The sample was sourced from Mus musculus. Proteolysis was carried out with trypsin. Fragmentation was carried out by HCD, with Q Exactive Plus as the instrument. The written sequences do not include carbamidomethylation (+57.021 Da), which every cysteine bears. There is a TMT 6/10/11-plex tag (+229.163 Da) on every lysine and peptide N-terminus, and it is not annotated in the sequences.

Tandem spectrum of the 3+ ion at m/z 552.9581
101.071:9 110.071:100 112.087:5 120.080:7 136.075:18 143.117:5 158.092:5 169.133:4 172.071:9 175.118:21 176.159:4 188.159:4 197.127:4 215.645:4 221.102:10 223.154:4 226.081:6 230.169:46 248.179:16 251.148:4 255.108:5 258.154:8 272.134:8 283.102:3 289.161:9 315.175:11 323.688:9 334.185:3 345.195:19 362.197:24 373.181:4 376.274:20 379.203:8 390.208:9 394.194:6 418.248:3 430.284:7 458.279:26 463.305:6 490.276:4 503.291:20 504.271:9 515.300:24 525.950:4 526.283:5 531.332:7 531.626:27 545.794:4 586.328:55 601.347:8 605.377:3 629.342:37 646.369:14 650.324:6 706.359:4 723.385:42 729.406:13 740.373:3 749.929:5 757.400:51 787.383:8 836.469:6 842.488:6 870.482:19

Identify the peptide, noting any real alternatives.
DIGNQLHM[Oxidation]LTNR
Certainty: near certain, 99%

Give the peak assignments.
ion	m/z
Imm-Q	101.071
Imm-H	110.071
Imm-R-NH3	112.087
y1-NH3	158.092
internal-GN	172.071
y1	175.118
internal-LH-CO	223.154
tag ion	230.169
internal-LH	251.148
y2-NH3	272.134
y2	289.161
b1	345.195
y6-CH4SO^2	362.197
y3-NH3	373.181
y3	390.208
y6^2	394.194
a2	430.284
b2	458.279
y4	503.291
b7^2	504.271
b3	515.300
precursor-CH4SO^3	531.626
y5-CH4SO	586.328
a4	601.347
b4	629.342
y5	650.324
y6-CH4SO	723.385
a5	729.406
b5-NH3	740.373
b5	757.400
y6	787.383
y7-CH4SO	836.469
a6	842.488
b6	870.482

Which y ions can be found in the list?
y1, y2, y3, y4, y5 and y6.

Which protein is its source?
Transformation/transcription domain-associated protein (Trrap, Q80YV3), residues 1282 to 1293.

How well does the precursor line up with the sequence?
Computed m/z 552.9612, giving -5.5 ppm error.

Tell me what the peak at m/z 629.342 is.
It is b4 at m/z 629.342: the first 4 residues (DIGN), charge 1+.